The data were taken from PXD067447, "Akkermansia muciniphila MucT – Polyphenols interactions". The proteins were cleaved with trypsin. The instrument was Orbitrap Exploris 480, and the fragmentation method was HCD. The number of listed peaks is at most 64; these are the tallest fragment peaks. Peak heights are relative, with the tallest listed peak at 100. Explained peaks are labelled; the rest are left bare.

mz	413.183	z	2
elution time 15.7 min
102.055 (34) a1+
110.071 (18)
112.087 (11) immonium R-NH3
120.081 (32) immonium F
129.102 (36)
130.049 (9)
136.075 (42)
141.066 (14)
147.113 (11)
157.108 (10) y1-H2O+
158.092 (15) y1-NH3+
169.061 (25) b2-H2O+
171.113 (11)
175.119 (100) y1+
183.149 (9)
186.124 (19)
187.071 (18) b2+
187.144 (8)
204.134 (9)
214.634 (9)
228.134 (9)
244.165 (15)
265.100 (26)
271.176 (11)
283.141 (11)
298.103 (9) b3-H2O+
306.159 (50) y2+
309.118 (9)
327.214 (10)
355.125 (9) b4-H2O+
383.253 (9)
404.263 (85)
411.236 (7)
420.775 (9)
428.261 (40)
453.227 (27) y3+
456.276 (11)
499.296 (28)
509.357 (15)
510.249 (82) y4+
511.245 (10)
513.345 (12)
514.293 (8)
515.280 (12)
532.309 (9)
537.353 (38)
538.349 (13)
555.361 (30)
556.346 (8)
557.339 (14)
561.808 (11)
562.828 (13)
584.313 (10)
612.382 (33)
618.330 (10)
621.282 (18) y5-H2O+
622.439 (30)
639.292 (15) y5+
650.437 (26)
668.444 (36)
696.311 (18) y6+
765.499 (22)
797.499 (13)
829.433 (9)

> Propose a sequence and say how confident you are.
#1 EGEGFMR	0.99
Likely also present: RLGPILR (2+), giving b3+ 327.214, b5+ 537.353, y5+ 555.361, b6+ 650.437, y6+ 668.444